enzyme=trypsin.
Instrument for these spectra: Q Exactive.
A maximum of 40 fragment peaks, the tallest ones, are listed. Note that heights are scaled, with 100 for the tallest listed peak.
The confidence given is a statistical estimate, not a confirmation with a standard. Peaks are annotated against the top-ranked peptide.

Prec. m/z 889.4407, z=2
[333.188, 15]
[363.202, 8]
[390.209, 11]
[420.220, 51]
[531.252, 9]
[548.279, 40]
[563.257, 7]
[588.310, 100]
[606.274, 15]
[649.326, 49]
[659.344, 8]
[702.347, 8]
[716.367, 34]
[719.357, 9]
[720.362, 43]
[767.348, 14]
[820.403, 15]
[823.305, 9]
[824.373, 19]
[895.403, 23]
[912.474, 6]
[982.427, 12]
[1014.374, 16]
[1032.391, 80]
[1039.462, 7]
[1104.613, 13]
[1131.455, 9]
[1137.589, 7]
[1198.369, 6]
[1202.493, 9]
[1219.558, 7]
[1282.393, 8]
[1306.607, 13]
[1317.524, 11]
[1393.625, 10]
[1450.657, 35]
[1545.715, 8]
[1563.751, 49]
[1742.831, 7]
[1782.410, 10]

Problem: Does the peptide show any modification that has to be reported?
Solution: Negative.

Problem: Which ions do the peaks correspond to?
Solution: 606.27 y5, 719.36 y6, 820.40 y7, 1219.56 y11, 1306.61 y12, 1393.63 y13, 1450.66 y14, 1563.75 y15, 1545.72 y15-H2O

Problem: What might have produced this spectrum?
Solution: TILGSSDNVATLSNEEK
ID confidence: firm

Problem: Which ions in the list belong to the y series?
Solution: y5, y6, y7, y11, y12, y13, y14 and y15.

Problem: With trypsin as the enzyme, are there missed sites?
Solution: Zero.

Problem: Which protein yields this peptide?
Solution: Family with sequence similarity 169, member A (Fam169a, A0A8I6G2A6), residues 520 to 536.